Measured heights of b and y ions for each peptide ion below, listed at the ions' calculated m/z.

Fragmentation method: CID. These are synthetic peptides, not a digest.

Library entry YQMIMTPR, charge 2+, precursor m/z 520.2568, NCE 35
175.119 2 y1
272.172 7 y2
292.129 46 b2
309.176 1 y5++
373.219 16 y3
423.170 17 b3
438.725 3 y7++
504.260 29 y4
536.254 9 b4
617.344 29 y5
667.294 8 b5
748.384 100 y6
768.342 5 b6
865.395 1 b7
876.443 1 y7

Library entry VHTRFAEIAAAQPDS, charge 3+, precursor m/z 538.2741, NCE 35
221.077 1 y2
237.135 1 b2
318.130 39 y3
321.180 1 b5++
338.182 1 b3
421.219 1 b7++
446.188 2 y4
477.761 6 b8++
494.283 1 b4
513.280 6 b9++
517.225 2 y5
548.799 13 b10++
584.317 18 b11++
588.262 1 y6
641.352 2 b5
648.346 100 b12++
659.299 1 y7
688.844 1 y13++
696.873 2 b13++
712.389 1 b6
754.386 14 b14++
757.373 1 y14++
772.384 1 y8
841.432 2 b7
901.426 1 y9
954.516 2 b8
972.463 1 y10
1025.553 1 b9
1096.590 1 b10
1167.627 1 b11

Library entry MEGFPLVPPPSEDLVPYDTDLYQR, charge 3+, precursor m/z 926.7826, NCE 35
261.090 2 b2
303.178 2 y2
318.112 3 b3
398.203 1 y6++
465.180 9 b4
466.241 2 y3
537.249 2 y8++
579.325 5 y4
585.775 22 y9++
635.309 10 y10++
675.317 4 b6
694.352 4 y5
774.385 100 b7
795.400 35 y6
871.438 17 b8
905.928 11 y15++
910.427 21 y7
954.455 10 y16++
1002.981 94 y17++
1052.515 6 y18++
1065.544 2 b10
1073.490 7 y8
1109.057 7 y19++
1152.576 47 b11
1157.584 70 y20++
1170.543 69 y9
1231.118 1 y21++
1259.629 3 y22++
1269.611 2 y10
1281.618 5 b12
1396.645 5 b13
1497.722 3 y12
1509.729 15 b14
1608.798 34 b15

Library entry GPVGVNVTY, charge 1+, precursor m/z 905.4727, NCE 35
254.150 1 b3
283.129 6 y2
311.171 4 b4
382.197 25 y3
410.240 33 b5
496.240 10 y4
524.283 23 b6
595.309 23 y5
623.351 92 b7
652.330 10 y6
724.399 100 b8
751.398 5 y7
848.451 3 y8

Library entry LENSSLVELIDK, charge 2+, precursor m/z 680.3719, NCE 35
243.134 28 b2
262.140 15 y2
357.177 5 b3
375.224 26 y3
415.255 7 y7++
444.209 4 b4
488.308 16 y4
502.287 16 y9++
531.241 33 b5
559.309 100 y10++
617.350 65 y5
644.325 31 b6
716.419 28 y6
743.393 34 b7
829.503 36 y7
872.436 20 b8
916.535 7 y8
985.520 81 b9
1003.567 14 y9
1098.604 21 b10
1117.610 100 y10
1213.631 7 b11
1246.652 2 y11

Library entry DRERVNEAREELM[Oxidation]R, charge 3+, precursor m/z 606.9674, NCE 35
175.119 4 y1
201.093 1 b3++
218.123 1 y3++
272.135 4 b2
279.143 1 b4++
322.154 1 y2
328.677 1 b5++
347.165 1 y5++
385.699 2 b6++
401.178 3 b3
425.216 1 y6++
435.238 13 y3
450.220 5 b7++
460.735 100 y7++
485.739 4 b8++
525.256 15 y8++
557.279 9 b4
564.281 11 y4
582.277 4 y9++
628.311 5 b10++
631.812 4 y10++
656.347 2 b5
692.832 4 b11++
693.324 7 y5
709.862 8 y11++
749.374 1 b12++
770.390 4 b6
774.383 8 y12++
822.892 18 b13++
849.425 1 y6
852.434 1 y13++
899.433 8 b7
920.462 1 y7
970.470 1 b8
1049.504 1 y8
1126.571 1 b9
1163.547 1 y9
1262.616 1 y10

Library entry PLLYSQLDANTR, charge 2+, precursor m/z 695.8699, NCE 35
211.144 17 b2
276.167 4 y2
324.228 30 b3
345.182 1 y6++
390.210 10 y3
409.212 1 y7++
452.728 1 y8++
461.247 42 y4
487.292 19 b4
534.259 2 y9++
574.324 10 b5
576.274 43 y5
590.801 10 y10++
647.344 3 y11++
689.358 32 y6
702.382 5 b6
815.466 19 b7
817.416 35 y7
904.448 100 y8
930.493 24 b8
1001.530 5 b9
1067.512 87 y9
1115.573 5 b10
1180.596 60 y10
1216.621 3 b11
1293.680 4 y11

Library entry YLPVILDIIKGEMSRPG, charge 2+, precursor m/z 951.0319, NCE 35
277.155 1 b2
329.193 1 y3
374.207 1 b3
416.225 1 y4
473.276 2 b4
544.300 1 y10++
547.266 5 y5
584.871 1 b10++
586.360 6 b5
658.356 1 y12++
676.308 2 y6
699.444 4 b6
714.898 6 y13++
733.330 32 y7
743.423 1 b13++
764.432 5 y14++
786.939 2 b14++
812.958 100 y15++
814.471 10 b7
861.425 17 y8
864.990 31 b15++
869.500 5 y16++
913.516 6 b16++
927.555 17 b8
974.509 12 y9
1040.639 6 b9
1087.593 8 y10
1168.734 1 b10
1202.620 20 y11
1225.755 1 b11
1315.704 16 y12
1354.798 2 b12
1428.788 6 y13
1485.839 1 b13
1527.856 1 y14
1572.871 1 b14
1624.909 5 y15
1728.972 1 b15

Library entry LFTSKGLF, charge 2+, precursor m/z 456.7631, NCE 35
166.086 6 y1
261.160 39 b2
276.163 1 y5++
279.170 1 y2
317.682 2 b6++
326.687 1 y6++
336.192 1 y3
362.207 5 b3
374.224 2 b7++
400.221 2 y7++
449.239 5 b4
464.287 1 y4
551.319 7 y5
577.334 1 b5
634.356 2 b6
652.366 100 y6
747.440 9 b7
799.435 4 y7